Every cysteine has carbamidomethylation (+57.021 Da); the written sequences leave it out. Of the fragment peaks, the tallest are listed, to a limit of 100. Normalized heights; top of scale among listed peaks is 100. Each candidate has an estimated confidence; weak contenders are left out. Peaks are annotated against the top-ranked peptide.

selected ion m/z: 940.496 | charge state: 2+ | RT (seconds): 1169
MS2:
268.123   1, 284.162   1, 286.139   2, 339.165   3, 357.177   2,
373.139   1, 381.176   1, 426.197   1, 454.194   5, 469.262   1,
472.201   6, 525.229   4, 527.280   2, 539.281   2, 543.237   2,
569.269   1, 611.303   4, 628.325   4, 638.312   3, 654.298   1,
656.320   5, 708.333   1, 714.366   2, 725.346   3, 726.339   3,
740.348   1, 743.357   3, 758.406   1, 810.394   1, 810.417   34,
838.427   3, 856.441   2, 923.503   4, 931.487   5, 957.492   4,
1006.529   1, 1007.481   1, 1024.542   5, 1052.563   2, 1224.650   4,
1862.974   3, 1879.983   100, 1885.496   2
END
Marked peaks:
* 810.417 = y8
* 923.503 = y9 +I
* 1024.542 = y10 +T
* 1224.650 = y12 +SL
* 286.139 = b3 +EGV
* 357.177 = b4 +A
* 472.201 = b5 +D
* 543.237 = b6 +A
* 656.320 = b7 +L
* 743.357 = b8 +S
* 856.441 = b9 +L
* 957.492 = b10 +T
* 1006.529 = y10-H2O
* 339.165 = b4-H2O
* 454.194 = b5-H2O
* 525.229 = b6-H2O
* 638.312 = b7-H2O
* 725.346 = b8-H2O
* 838.427 = b9-H2O
* 1052.563 = b11-H2O
* 628.325 = a7
* 931.487 = parent-H2O++
* 1879.983 = parent
Ranked matches:
1. EGVADALSLTIPTGSGVHR (0.99)
Modified residues: none | Chemical formula: C80H134N24O28 | Calculated mass: 1878.9799 Da | Share of listed intensity explained: 86% | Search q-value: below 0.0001 | Protein match: Meso-diaminopimelate D-dehydrogenase (Amuc_0581, B2UPE1) | Species: Akkermansia muciniphila | Measured neutral mass: 1878.977 Da | Residues the ladder does not order: E1-V3, P12-R19

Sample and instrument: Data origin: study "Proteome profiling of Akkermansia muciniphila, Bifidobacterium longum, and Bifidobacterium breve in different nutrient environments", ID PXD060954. Sample from Akkermansia muciniphila ATCC BAA-835. Recorded for this sample: strain: ATCC BAA-835; treatment: monoculture; medium: BHI base medium; material: cell pellet; time: 24 h. Digestion protease: trypsin. The measurements were made on timsTOF Pro.